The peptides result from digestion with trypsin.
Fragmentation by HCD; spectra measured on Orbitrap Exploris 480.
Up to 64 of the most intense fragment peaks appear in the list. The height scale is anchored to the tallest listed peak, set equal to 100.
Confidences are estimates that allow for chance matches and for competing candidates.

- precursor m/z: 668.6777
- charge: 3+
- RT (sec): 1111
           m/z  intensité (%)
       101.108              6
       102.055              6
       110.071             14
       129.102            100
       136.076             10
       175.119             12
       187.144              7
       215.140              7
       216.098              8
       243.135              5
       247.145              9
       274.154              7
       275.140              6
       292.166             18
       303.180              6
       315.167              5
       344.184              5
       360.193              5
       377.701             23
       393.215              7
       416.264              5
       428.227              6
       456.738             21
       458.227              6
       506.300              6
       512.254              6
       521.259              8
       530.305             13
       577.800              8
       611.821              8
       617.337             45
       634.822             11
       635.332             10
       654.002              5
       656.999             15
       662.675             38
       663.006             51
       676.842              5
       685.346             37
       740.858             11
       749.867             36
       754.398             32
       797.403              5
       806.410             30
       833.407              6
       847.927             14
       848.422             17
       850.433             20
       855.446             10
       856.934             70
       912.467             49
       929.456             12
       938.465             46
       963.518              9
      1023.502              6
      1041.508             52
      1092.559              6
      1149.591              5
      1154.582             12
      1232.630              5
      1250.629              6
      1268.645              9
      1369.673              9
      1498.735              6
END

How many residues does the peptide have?
Its length is 17 residues.

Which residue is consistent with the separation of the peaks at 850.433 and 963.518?
Peak-to-peak difference 113.085; matches leucine or isoleucine (L/I), residue mass 113.084.

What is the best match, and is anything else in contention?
{"KYTLETNIEGTHSNIQR": 0.99}

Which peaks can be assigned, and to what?
- a1, 101.108
- imm E, 102.055
- imm H, 110.071
- imm Y, 136.076
- y1, 175.119
- TL-CO internal, 187.144
- TL internal, 215.140
- TN internal, 216.098
- LE internal, 243.135
- b2-H2O, 274.154
- b2-NH3, 275.140
- b2, 292.166
- y2, 303.180
- SNI internal, 315.167
- TLE internal, 344.184
- y6^2, 377.701
- b3, 393.215
- y3, 416.264
- y7^2, 428.227
- y8^2, 456.738
- LETN internal, 458.227
- b4, 506.300
- y9-H2O^2, 512.254
- y9^2, 521.259
- y4, 530.305
- y10^2, 577.800
- y5, 617.337
- y11^2, 634.822
- prec-H2O^3, 662.675
- prec-NH3^3, 663.006
- y12^2, 685.346
- y13-H2O^2, 740.858
- y13^2, 749.867
- y6, 754.398
- y14-H2O^2, 797.403
- y14^2, 806.410
- b7-NH3, 833.407
- y15-H2O^2, 847.927
- y15-NH3^2, 848.422
- b7, 850.433
- y7, 855.446
- y15^2, 856.934
- y8, 912.467
- y16-H2O^2, 929.456
- y16^2, 938.465
- b8, 963.518
- y9-H2O, 1023.502
- y9, 1041.508
- b9, 1092.559
- b10, 1149.591
- y10, 1154.582
- b11-H2O, 1232.630
- b11, 1250.629
- y11, 1268.645
- y12, 1369.673
- y13, 1498.735

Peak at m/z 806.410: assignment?
m/z 806.410 is due to y14^2, that is, the last 14 residues (LETNIEGTHSNIQR), charge 2+.

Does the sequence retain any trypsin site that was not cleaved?
Missed cleavages: 1; C-terminal to K1.

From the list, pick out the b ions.
b2, b3, b4, b7, b8, b9, b10 and b11.